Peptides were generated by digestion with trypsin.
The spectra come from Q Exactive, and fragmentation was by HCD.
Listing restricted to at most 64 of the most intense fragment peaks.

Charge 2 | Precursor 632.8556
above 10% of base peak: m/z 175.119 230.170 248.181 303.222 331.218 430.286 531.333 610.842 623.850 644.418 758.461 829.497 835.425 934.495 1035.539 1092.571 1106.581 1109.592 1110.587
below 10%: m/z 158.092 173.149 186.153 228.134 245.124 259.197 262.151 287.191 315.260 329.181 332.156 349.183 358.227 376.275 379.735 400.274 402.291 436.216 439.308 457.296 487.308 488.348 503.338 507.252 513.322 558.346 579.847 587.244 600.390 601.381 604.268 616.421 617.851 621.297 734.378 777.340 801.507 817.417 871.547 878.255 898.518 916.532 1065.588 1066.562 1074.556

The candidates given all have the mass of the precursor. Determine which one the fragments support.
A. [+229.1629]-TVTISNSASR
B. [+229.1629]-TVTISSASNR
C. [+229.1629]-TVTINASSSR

Candidate C, [+229.1629]-TVTINASSSR.

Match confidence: very high, 99%
Marked peaks: y1-NH3 = 158.092, y1 = 175.119, internal-IN = 228.134, tag ion = 230.170, y2-NH3 = 245.124, y2 = 262.151, a1 = 303.222, internal-TIN = 329.181, b1 = 331.218, y3-NH3 = 332.156, y3 = 349.183, a2 = 402.291, b2 = 430.286, y4 = 436.216, a3 = 503.338, y5 = 507.252, b3-H2O = 513.322, b3 = 531.333, y6-NH3 = 604.268, a4 = 616.421, y6 = 621.297, parent-H2O(2+) = 623.850, b4 = 644.418, y7 = 734.378, b5 = 758.461, a6 = 801.507, y8-H2O = 817.417, b6 = 829.497, y8 = 835.425, b7-H2O = 898.518, b7 = 916.532, y9 = 934.495